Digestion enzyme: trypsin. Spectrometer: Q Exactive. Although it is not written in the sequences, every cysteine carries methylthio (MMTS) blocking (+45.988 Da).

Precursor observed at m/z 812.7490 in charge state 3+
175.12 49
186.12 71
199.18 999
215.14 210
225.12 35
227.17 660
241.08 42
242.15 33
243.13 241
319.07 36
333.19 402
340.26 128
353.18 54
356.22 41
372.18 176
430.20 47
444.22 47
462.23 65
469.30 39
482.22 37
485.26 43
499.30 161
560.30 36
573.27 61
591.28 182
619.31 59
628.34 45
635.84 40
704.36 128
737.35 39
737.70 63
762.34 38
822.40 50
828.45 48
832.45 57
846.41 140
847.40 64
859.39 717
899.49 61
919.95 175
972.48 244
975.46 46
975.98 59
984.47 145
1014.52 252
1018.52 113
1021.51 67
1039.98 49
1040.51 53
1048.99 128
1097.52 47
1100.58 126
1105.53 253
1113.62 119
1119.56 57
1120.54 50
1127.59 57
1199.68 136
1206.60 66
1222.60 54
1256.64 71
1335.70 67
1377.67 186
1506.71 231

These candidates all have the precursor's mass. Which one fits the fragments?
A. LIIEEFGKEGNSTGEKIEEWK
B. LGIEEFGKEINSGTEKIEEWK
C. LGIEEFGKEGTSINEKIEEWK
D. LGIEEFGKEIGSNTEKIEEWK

Answer: A, LIIEEFGKEGNSTGEKIEEWK. The number of matched b and y ions is 19 for A, 8 for B, 5 for C and 5 for D.

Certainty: confident, 99%
Assigned peaks: 333.19 y2, 462.23 y3, 591.28 y4, 704.36 y5, 832.45 y6, 1018.52 y8, 1119.56 y9, 560.30 y9++, 1206.60 y10, 1377.67 y12, 1506.71 y13, 846.41 y15++, 919.95 y16++, 984.47 y17++, 1048.99 y18++, 1105.53 y19++, 737.35 y19+++, 227.17 b2, 340.26 b3, 469.30 b4, 444.22 y3-H2O, 573.27 y4-H2O, 975.46 y17-H2O++, 1039.98 y18-H2O++, 199.18 a2, 186.12 internal-GK, 215.14 internal-IE-CO, 225.12 internal-IE-H2O, 243.13 internal-IE, 356.22 internal-IIE, 372.18 internal-IEE, 485.26 internal-IIEE